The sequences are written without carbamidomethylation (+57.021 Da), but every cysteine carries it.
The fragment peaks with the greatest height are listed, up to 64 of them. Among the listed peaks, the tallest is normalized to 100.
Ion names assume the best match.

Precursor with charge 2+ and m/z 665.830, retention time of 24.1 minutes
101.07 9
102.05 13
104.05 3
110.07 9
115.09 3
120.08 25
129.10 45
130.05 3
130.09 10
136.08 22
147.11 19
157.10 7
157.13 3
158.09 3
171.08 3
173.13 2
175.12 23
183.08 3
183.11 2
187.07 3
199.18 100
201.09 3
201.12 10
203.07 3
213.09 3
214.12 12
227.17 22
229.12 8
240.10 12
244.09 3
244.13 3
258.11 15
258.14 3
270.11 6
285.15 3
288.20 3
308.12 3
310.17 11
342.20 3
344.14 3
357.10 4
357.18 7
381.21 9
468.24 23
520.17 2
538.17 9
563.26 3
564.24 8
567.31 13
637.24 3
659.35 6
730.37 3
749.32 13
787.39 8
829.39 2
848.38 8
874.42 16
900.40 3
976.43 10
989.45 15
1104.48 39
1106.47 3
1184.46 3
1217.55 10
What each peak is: y1 +K (147.11); y2 +Y (310.17); y3 +A (381.21); y4 +S (468.24); y5 +V (567.31); y6 +Y (730.37); y7 +G (787.39); y8 +S (874.42); y9 +D (989.45); y10 +D (1104.48); b2 +IL (227.17); b3 +D (342.20); y1-H2O (129.10); y1-NH3 (130.09); y6-NH3 2+ (357.18); a2 (199.18); internal-LD-CO (201.12); internal-DS (203.07); internal-LD (229.12); internal-VSA (258.14); internal-SGY (308.12); internal-LDD (344.14); imm Y (136.08)
Candidate peptides:
1. ILDDSGYVSAYK (high, 99%)
Modified residues: none
Formula: C60H91N13O21
Calculated mass: 1329.6452 Da
Bond coverage: 10 of 11
From protein: Tubulin polymerization-promoting protein family member 3 (TPPP3, Q9BW30)
Position in protein: 154-165
Observed mass: 1329.645 Da

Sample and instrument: This one is from Homo sapiens. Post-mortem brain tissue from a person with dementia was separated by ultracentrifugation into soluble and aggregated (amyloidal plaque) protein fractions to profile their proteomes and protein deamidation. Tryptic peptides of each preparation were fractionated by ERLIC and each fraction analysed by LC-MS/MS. Conditions of this sample: run type: fraction series; material: post-mortem brain tissue; clinical group: dementia; fraction: ERLIC fraction 17. Note that fragmentation was by HCD.